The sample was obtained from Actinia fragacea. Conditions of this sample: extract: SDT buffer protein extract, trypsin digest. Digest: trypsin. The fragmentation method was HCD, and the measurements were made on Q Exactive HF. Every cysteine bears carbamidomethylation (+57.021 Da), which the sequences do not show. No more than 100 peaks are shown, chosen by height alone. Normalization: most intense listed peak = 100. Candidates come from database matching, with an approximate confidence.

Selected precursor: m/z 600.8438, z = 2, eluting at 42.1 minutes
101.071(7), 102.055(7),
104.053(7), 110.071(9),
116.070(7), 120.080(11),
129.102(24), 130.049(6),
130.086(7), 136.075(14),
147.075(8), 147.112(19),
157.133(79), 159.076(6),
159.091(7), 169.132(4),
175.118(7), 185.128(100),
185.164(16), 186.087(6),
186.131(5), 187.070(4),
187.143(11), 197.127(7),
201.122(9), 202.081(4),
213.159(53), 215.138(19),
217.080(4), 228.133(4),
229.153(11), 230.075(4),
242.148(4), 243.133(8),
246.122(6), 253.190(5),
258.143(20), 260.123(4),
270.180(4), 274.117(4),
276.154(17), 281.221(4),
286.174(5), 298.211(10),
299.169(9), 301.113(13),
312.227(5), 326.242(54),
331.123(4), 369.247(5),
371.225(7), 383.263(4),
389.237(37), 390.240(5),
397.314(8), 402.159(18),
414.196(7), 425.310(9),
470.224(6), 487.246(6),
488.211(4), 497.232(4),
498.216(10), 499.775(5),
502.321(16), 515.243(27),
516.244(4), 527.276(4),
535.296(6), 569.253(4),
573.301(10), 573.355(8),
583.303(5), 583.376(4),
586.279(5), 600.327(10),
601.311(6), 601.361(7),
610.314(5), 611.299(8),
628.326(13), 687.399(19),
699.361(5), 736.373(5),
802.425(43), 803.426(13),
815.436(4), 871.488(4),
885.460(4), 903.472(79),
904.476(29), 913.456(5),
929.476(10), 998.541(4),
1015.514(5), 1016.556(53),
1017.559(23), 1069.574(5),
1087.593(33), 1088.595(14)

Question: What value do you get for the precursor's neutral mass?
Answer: The value is 1199.673 Da, the product of (m/z − 1.00728) and 2.

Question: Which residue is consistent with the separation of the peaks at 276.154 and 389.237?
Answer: With a residue mass of 113.084, leucine or isoleucine (L/I) matches the gap of 113.083.

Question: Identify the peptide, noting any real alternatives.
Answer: IALTDNAIIEK
Conf.: high

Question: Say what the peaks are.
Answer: 102.055 imm E, 129.102 y1-H2O, 130.086 y1-NH3, 147.112 y1, 157.133 a2, 185.128 b2, 186.087 int. NA, 186.131 b2 isotope, 187.143 int. LT-CO, 197.127 int. LT-H2O, 202.081 int. DN-CO, 215.138 int. LT, 217.080 int. TD, 230.075 int. DN, 243.133 int. IE, 258.143 y2-H2O, 276.154 y2, 286.174 int. ALT, 298.211 b3, 299.169 int. NAI, 301.113 int. DNA, 331.123 int. TDN, 371.225 y3-H2O, 389.237 y3, 390.240 y3 isotope, 402.159 int. TDNA, 414.196 int. DNAI, 499.775 y9-H2O 2+, 502.321 y4, 535.296 y10-H2O 2+, 573.355 y5, 610.314 b6-H2O, 611.299 b6-NH3, 628.326 b6, 687.399 y6, 699.361 b7, 802.425 y7, 803.426 y7 isotope, 885.460 y8-H2O, 903.472 y8, 904.476 y8 isotope, 998.541 y9-H2O, 1016.556 y9, 1017.559 y9 isotope, 1069.574 y10-H2O, 1087.593 y10, 1088.595 y10 isotope

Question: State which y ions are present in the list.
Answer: y1, y2, y3, y4, y5, y6, y7, y8, y9 and y10.

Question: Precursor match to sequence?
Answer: The error is -2.6 ppm, given a calculated m/z of 600.8454.